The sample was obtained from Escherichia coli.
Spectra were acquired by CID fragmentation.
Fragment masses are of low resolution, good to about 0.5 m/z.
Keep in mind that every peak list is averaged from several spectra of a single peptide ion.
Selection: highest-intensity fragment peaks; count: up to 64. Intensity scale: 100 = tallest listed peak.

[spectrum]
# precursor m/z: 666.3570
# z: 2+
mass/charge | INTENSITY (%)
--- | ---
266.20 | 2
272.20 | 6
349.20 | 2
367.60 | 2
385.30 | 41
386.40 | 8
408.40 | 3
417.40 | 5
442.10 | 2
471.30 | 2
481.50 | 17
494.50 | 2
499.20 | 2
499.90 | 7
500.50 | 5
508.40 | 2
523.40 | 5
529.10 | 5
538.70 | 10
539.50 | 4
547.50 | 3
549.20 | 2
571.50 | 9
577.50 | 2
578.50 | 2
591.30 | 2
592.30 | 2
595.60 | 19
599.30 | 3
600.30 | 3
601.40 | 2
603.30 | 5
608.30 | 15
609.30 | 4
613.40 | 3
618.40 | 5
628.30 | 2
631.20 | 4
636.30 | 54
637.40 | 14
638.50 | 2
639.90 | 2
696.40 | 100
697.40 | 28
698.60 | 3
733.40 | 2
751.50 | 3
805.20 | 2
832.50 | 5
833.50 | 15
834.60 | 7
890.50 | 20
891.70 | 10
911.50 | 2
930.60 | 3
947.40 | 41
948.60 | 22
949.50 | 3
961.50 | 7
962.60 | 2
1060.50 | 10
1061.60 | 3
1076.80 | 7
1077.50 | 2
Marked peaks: 272.20 is y2 +PR; 385.30 is y3 +L; 599.30 is y5 +VD; 696.40 is y6 +P; 833.50 is y7 +H; 890.50 is y8 +G; 961.50 is y9 +A; 481.50 is y9^2+; 538.70 is y10^2+ +D; 595.60 is y11^2+ +L; 499.20 is b6; 636.30 is b7 +H; 733.40 is b8 +P; 832.50 is b9 +V; 947.40 is b10 +D; 1060.50 is b11 +L; 618.40 is b7-H2O; 471.30 is a6; 608.30 is a7; 386.40 is y3 isotope; 637.40 is b7 isotope; 697.40 is y6 isotope; 834.60 is y7 isotope; 948.60 is b10 isotope; 962.60 is y9 isotope; 1061.60 is b11 isotope
Candidate: AALDAGHPVDLPR
How sure: 0.99
PTMs: none; Chemical formula: C58H94N18O18; Calculated mass: 1330.6993 Da; Explained intensity: 78%; Bond coverage: 10 of 12; From protein: L-threonine dehydratase biosynthetic IlvA (ilvA, P04968); Taxon: Escherichia coli